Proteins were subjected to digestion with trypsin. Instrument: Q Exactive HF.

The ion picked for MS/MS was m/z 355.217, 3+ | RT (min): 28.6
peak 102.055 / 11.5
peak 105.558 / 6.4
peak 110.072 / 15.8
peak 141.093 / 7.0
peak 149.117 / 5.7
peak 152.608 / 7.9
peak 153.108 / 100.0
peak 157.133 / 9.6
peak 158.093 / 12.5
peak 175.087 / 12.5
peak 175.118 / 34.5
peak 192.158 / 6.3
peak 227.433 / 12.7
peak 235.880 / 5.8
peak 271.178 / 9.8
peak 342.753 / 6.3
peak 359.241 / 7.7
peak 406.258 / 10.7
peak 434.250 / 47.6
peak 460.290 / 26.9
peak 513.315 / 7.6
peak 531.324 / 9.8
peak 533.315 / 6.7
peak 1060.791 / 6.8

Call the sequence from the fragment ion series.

Converting the precursor at m/z 355.217 (3+) to neutral mass gives 1062.629 Da.

The y-ion series, read from the C-terminus, with a start of 19.018 (water plus a proton):
y1 175.118: +156.100 = R
y3 359.241: +184.123 = a gap that fits A + L/I (order open)
y4 460.290: +101.049 = T
y5 531.324: +71.034 = A
Gap between the last y ion and the whole peptide (MH+): 532.31 = a gap that fits D + L/I, or E + V, or M + P, after taking off the terminal +304.21 (order open)

b ladder, starting at 1.007 for a proton, read from the N-terminus:
b1 434.250: +433.243 = E with the terminal +304.21
b2 533.315: +99.065 = V

That gives (+304.21)-EVAT[gap 184.123]R; these steps do not settle the rest.

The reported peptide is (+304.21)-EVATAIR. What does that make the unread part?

Gap 184.123 -> AI (184.121)
Its calculated mass is 1062.634 Da, and the precursor gives 1062.629.

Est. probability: 0.98
Fragment matches:
175.118  y1+
359.241  y3+
460.290  y4+
531.324  y5+
434.250  b1+
533.315  b2+
158.093  y1-NH3+
271.178  y2-NH3+
513.315  y5-H2O+
406.258  a1+
102.055  imm. E